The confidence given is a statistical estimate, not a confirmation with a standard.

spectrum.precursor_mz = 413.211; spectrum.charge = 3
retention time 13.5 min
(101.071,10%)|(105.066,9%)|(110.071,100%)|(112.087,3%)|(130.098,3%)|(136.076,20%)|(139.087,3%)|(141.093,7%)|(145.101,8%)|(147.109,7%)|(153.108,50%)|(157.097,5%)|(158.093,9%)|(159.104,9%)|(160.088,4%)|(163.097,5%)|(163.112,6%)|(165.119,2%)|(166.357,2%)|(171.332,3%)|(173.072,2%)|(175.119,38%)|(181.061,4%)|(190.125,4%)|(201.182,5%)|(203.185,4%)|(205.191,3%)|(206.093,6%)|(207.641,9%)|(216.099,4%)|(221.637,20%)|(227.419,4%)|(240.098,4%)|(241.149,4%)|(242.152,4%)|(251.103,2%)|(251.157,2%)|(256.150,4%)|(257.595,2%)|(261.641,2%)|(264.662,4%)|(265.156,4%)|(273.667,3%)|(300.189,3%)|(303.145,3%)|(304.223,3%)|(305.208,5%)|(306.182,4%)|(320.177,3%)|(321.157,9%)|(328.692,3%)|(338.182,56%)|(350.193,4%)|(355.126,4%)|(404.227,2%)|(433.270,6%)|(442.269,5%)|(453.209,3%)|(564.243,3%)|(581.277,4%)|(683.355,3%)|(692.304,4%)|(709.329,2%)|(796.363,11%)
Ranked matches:
1) (itraq8)-HSQQDYR | very high
Mods: an iTRAQ 8-plex tag on the N-terminus
Formula: C45[13C]7H80N17[15N]O17
Theoretical neutral mass: 1236.6154 Da
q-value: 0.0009
Measured neutral mass: 1236.611 Da
Order not fixed by the main ion series: none
Peaks accounted for:
175.119	y1
338.182	y2
453.209	y3
581.277	y4
709.329	y5
796.363	y6
442.269	b1
221.637	b1^2
265.156	b2^2
158.093	y1-NH3
321.157	y2-NH3
564.243	y4-NH3
692.304	y5-NH3
256.150	b2-H2O^2
320.177	b3-H2O^2
216.099	int(SQ)
101.071	immonium Q
110.071	immonium H
112.087	immonium R-NH3
136.076	immonium Y

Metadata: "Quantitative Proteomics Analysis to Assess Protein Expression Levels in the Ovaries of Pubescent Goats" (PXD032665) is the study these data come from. The sample derives from Capra hircus. Conditions of this sample: strain: Anhui white goat; material: ovary; itraq mix: prepubertal and pubertal ovaries. Protease for the digest: trypsin. The spectra were recorded on Q Exactive HF.